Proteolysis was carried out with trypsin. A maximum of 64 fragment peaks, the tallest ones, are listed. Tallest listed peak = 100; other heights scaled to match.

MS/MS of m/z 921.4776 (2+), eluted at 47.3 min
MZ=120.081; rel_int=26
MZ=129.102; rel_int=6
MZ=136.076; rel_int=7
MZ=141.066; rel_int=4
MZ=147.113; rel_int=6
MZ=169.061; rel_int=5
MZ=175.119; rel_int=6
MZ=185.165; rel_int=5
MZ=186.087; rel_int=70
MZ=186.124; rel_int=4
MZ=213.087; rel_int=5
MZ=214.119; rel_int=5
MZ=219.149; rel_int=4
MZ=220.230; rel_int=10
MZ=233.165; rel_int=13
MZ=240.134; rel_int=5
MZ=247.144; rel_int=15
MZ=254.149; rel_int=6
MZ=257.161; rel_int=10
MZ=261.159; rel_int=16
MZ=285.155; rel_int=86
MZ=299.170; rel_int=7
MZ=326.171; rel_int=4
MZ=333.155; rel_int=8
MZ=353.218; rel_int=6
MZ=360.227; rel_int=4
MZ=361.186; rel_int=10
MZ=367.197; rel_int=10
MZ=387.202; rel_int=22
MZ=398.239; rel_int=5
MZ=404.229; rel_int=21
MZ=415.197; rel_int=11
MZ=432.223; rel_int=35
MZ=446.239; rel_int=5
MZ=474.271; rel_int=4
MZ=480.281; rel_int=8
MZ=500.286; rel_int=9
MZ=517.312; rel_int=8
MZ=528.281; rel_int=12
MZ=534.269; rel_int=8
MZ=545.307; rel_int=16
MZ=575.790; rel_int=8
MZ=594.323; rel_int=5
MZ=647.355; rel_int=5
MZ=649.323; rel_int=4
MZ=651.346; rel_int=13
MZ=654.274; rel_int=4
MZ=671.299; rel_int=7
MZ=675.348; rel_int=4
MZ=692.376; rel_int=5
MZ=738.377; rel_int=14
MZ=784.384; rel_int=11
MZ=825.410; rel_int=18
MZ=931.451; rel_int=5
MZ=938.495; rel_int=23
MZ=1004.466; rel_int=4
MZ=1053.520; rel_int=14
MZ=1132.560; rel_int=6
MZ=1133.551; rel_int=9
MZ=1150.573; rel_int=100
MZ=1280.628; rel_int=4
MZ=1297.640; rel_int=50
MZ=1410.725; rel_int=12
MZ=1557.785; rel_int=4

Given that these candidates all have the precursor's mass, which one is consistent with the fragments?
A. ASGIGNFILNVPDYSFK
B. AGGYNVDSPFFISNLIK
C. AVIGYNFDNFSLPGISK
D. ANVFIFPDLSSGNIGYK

Answer: D
Matched b and y ions: 1 for A, 2 for B, 1 for C and 20 for D.

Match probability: 99%
Assignments: 120.081 is immonium F | 129.102 is y1-H2O | 136.076 is immonium Y | 147.113 is y1 | 169.061 is b2-NH3 | 186.087 is b2 | 186.124 is int NV-CO | 213.087 is int PD | 214.119 is int NV | 219.149 is int VF-CO | 233.165 is int FI-CO | 247.144 is int VF | 257.161 is a3 | 261.159 is int FI | 285.155 is b3 | 326.171 is int PDL | 360.227 is int VFI | 361.186 is int NVF | 367.197 is y3 | 404.229 is a4 | 415.197 is b4-NH3 | 432.223 is b4 | 474.271 is int NVFI | 480.281 is y4 | 517.312 is a5 | 528.281 is b5-NH3 | 545.307 is b5 | 575.790 is y11(2+) | 594.323 is y5 | 649.323 is y12(2+) | 651.346 is y6 | 675.348 is b6-NH3 | 692.376 is b6 | 738.377 is y7 | 825.410 is y8 | 938.495 is y9 | 1053.520 is y10 | 1132.560 is y11-H2O | 1133.551 is y11-NH3 | 1150.573 is y11 | 1297.640 is y12 | 1410.725 is y13 | 1557.785 is y14